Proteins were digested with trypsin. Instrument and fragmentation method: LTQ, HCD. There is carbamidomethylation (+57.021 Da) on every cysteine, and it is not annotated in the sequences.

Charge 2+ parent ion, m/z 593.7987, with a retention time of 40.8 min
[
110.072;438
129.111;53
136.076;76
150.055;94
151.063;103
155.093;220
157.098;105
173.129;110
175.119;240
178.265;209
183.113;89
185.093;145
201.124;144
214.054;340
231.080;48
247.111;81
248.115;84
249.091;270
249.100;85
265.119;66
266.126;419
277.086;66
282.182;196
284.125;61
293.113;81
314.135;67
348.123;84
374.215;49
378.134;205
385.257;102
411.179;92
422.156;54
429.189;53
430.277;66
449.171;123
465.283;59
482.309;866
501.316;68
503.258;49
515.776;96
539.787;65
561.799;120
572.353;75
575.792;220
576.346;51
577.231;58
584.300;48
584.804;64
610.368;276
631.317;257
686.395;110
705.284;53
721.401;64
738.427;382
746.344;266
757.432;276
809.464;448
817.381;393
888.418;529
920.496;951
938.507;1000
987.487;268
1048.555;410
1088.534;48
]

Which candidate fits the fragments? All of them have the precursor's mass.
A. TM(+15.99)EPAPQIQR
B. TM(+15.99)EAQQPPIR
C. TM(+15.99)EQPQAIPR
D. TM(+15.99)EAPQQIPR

TM(+15.99)EAQQPPIR, choice B.

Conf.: 99%
Peak identities: {"175.119": "y1", "185.093": "b2-CH4SO", "231.080": "b2-H2O", "249.091": "b2", "277.086": "int M(+15.99)E", "314.135": "b3-CH4SO", "348.123": "int M(+15.99)EA", "378.134": "b3", "385.257": "y3", "449.171": "b4", "465.283": "y4-NH3", "482.309": "y4", "561.799": "parent-CH4SO++", "577.231": "b5", "610.368": "y5", "705.284": "b6", "721.401": "y6-NH3", "738.427": "y6", "809.464": "y7", "920.496": "y8-H2O", "938.507": "y8"}
Likely interfering peptide: VTVAADGAEAQR [z=2] - b2 201.124, y3 374.215, y4 503.258, y6 631.317, y7 746.344, y8 817.381, y9 888.418, y10 987.487, y11 1088.534